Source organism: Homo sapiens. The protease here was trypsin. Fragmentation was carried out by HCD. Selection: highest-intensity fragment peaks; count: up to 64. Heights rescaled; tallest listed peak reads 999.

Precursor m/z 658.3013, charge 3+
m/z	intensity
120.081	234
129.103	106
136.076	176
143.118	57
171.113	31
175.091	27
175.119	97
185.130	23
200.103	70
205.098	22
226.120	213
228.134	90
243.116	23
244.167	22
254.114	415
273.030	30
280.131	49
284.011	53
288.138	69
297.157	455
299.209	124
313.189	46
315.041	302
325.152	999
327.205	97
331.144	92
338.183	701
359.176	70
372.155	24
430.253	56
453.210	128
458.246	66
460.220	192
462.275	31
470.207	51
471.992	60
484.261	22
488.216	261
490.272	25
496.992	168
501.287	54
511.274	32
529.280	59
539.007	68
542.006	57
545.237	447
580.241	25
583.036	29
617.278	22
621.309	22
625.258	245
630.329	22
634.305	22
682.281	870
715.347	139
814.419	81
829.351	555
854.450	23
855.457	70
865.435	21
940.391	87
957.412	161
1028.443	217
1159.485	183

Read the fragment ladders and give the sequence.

Precursor neutral mass is 1971.882 Da (m/z 658.3013, charge state 3+).

y ladder from the C-terminus, baseline water + proton = 19.018:
y1 175.119: +156.101 = R
y2 338.183: +163.064 = Y
y3 453.210: +115.027 = D
y5 625.258: +172.048 = a gap (could be D + G, in either order)
y6 682.281: +57.023 = G
y7 829.351: +147.070 = F
y8 957.412: +128.061 = Q
y9 1028.443: +71.031 = A
y10 1159.485: +131.042 = M
Last y -> MH+ (whole peptide): 813.40 = residues not identified by this step

b ions read from the N-terminal end; the starting point is a proton (1.007):
b? 254.114: +253.107 = residues not identified by this step
b? 325.152: +71.038 = A
b? 488.216: +163.064 = Y
b? 545.237: +57.021 = G
b? 715.347: +170.110 = a gap (could be A + V, or G + L/I, in either order)
b? 814.419: +99.072 = V

Together the steps give {253.107}AYG{170.110}VMAQFG{172.048}DYR, with each open stretch written as its mass.

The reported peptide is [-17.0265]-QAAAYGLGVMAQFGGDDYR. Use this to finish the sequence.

The gap of 253.107 is [-17.0265]-QAA, calculated 253.106.
The gap of 170.110 is LG, calculated 170.106.
The gap of 172.048 is GD, calculated 172.048.
Whole peptide: calculated 1971.879 Da, measured 1971.882.

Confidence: 99%
Peak assignments:
mz,ion
175.119,y(1)
338.183,y(2)
453.210,y(3)
625.258,y(5)
682.281,y(6)
829.351,y(7)
957.412,y(8)
1028.443,y(9)
1159.485,y(10)
580.241,y(10)++
254.114,b(3)
325.152,b(4)
488.216,b(5)
545.237,b(6)
715.347,b(8)
814.419,b(9)
470.207,b(5)-H2O
226.120,a(3)
297.157,a(4)
460.220,a(5)
143.118,internal-GL-CO
171.113,internal-GL
200.103,internal-AQ
205.098,internal-FG
228.134,internal-GLG
288.138,internal-GVM
327.205,internal-GLGV
331.144,internal-MAQ
359.176,internal-GVMA
120.081,imm(F)
136.076,imm(Y)